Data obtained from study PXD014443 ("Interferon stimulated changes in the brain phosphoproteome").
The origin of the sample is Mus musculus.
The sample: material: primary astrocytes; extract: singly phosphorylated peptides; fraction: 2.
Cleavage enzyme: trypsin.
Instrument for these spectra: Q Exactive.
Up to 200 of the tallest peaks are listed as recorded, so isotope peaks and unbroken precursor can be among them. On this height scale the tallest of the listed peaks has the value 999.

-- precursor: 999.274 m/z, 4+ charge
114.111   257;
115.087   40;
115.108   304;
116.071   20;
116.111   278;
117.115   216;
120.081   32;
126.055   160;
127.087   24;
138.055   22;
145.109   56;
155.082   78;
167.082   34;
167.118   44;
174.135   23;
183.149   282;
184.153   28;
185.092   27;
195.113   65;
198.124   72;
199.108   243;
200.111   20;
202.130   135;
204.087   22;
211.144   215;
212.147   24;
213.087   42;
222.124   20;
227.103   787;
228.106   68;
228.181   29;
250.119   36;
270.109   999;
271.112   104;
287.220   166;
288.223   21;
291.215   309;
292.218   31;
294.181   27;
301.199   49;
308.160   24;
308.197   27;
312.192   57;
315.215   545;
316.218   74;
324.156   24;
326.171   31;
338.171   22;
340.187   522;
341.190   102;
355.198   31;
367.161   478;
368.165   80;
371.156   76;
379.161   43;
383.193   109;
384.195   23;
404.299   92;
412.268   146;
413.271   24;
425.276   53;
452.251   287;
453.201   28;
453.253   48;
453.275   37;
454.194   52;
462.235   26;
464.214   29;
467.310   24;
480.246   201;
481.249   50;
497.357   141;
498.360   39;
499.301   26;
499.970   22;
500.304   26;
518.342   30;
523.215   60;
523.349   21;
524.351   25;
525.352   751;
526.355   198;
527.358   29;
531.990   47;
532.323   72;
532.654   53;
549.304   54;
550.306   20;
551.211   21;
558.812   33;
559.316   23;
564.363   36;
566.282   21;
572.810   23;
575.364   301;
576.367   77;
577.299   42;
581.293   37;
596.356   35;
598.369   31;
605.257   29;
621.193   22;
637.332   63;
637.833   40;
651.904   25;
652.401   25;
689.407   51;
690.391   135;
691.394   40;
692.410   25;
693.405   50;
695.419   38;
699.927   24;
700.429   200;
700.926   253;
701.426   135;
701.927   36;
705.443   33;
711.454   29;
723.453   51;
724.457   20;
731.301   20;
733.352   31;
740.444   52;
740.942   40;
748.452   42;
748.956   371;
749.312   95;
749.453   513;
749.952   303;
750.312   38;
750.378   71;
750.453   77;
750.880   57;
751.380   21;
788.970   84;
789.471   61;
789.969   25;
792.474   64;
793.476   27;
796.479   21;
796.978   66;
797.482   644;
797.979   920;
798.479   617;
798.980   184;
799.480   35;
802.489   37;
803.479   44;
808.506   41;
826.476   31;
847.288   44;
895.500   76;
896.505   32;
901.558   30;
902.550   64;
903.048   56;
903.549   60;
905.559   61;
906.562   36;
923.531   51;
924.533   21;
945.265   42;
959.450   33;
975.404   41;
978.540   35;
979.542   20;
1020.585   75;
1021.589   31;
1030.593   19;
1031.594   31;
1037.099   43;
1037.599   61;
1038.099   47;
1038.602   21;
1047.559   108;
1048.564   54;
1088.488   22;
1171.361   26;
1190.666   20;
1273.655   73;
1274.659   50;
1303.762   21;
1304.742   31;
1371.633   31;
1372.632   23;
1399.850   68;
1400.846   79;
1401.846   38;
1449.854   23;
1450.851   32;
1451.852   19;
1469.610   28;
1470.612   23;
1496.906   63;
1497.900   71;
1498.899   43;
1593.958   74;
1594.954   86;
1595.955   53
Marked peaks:
* 114.11 = tag reporter
* 115.11 = tag reporter
* 116.11 = tag reporter
* 117.12 = tag reporter
* 145.11 = whole tag
* 174.14 = a1
* 202.13 = b1
* 270.11 = internal PGD
* 271.11 = internal PGD 13C
* 287.22 = a2
* 288.22 = a2 13C
* 291.22 = y1
* 292.22 = y1 13C
* 294.18 = internal LPT-H2O
* 308.20 = internal PLP
* 312.19 = internal LPT
* 315.22 = b2
* 316.22 = b2 13C
* 324.16 = internal PEP
* 326.17 = internal DPL
* 340.19 = internal PEL
* 341.19 = internal PEL 13C
* 367.16 = internal PGDP
* 368.17 = internal PGDP 13C
* 371.16 = internal PTGD
* 383.19 = internal LPGD
* 384.20 = internal LPGD 13C
* 404.30 = y2
* 412.27 = b3
* 413.27 = b3 13C
* 453.20 = internal PEPE
* 467.31 = internal PPK[+144.1021]
* 480.25 = internal PGDPL
* 481.25 = internal PGDPL 13C
* 497.36 = a4
* 498.36 = a4 13C
* 499.30 = internal PK[+144.1021]E
* 518.34 = y3
* 525.35 = b4
* 526.36 = b4 13C
* 527.36 = b4 13C2
* 531.99 = y12+++
* 532.32 = y12+++ 13C
* 532.65 = y12+++ 13C2
* 564.36 = internal PPPK[+144.1021]
* 566.28 = internal PEPEL
* 575.36 = y4
* 576.37 = y4 13C
* 577.30 = internal PGDPLP
* 581.29 = internal PLPTGD
* 596.36 = internal PPK[+144.1021]E
* 598.37 = internal PK[+144.1021]EV
* 651.90 = y9++
* 652.40 = y9++ 13C
* 689.41 = y5
* 693.41 = internal PPPK[+144.1021]E
* 695.42 = internal PPK[+144.1021]EV
* 700.43 = y10++
* 700.93 = y10++ 13C
* 701.43 = y10++ 13C2
* 701.93 = y10++ 13C3
* 705.44 = b6-H2O
* 711.45 = internal PK[+144.1021]EVI
* 723.45 = b6
* 724.46 = b6 13C
* 740.44 = y11-NH3++
* 740.94 = y11-NH3++ 13C
* 748.96 = y11++
* 749.45 = y11++ 13C
* 749.95 = y11++ 13C2
* 750.45 = y11++ 13C3
* 788.97 = y12-NH3++
* 789.47 = y12-NH3++ 13C
* 789.97 = y12-NH3++ 13C2
* 792.47 = internal PPPK[+144.1021]EV
* 793.48 = internal PPPK[+144.1021]EV 13C
* 797.48 = y12++
* 797.98 = y12++ 13C
* 798.48 = y12++ 13C2
* 798.98 = y12++ 13C3
* 802.49 = y6
* 808.51 = internal PPK[+144.1021]EVI
* 895.50 = b8
* 896.51 = b8 13C
* 901.56 = y7
* 902.55 = y14++
* 903.05 = y14++ 13C
* 903.55 = y14++ 13C2
* 978.54 = b9-H3PO4
* 979.54 = b9-H3PO4 13C
* 1030.59 = y8
* 1037.10 = y17++
* 1037.60 = y17++ 13C
* 1038.10 = y17++ 13C2
* 1038.60 = y17++ 13C3
* 1371.63 = b12-H3PO4
* 1372.63 = b12-H3PO4 13C
* 1399.85 = y10
* 1400.85 = y10 13C
* 1401.85 = y10 13C2
* 1469.61 = b12
* 1470.61 = b12 13C
* 1496.91 = y11
* 1497.90 = y11 13C
* 1498.90 = y11 13C2
* 1593.96 = y12
* 1594.95 = y12 13C
* 1595.96 = y12 13C2
Possible identities:
1. [+144.1021]-GIPLPTGDT[+79.9663]S[+79.9663]PEPELLPGDPLPPPK[+144.1021]EVINGNIK[+144.1021] 99%
Chemical formula: C166[13C]9H287N40[15N]3O58P2
Share of listed intensity explained: 72%
Bond coverage: 21 of 32
Protein's organism: Mus musculus